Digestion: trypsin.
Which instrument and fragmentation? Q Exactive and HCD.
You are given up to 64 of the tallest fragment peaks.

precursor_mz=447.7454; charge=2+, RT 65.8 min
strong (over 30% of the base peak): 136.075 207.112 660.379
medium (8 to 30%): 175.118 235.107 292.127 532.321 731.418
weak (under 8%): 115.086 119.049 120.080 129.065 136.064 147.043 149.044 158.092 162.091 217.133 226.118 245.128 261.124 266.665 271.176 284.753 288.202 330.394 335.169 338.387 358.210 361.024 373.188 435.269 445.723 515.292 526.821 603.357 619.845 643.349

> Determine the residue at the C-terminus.
R, arginine.

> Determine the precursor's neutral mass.
By the relation M = (m/z − 1.00728) × 2, M is 893.476 Da.

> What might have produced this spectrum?
YAGAPFLR, 99%

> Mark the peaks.
175.118 is y1, 288.202 is y2, 435.269 is y3, 532.321 is y4, 266.665 is y4^2+, 603.357 is y5, 660.379 is y6, 731.418 is y7, 235.107 is b2, 292.127 is b3, 158.092 is y1-NH3, 271.176 is y2-NH3, 515.292 is y4-NH3, 643.349 is y6-NH3, 207.112 is a2, 129.065 is int AG, 217.133 is int PF-CO, 226.118 is int GAP, 245.128 is int PF, 358.210 is int PFL, 373.188 is int GAPF, 120.080 is imm(F), 136.075 is imm(Y)

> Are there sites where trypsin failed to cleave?
It has none.

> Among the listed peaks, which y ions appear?
y1, y2, y3, y4, y5, y6 and y7.

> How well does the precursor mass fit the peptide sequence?
Theoretical m/z 447.7452; mass error +0.3 ppm.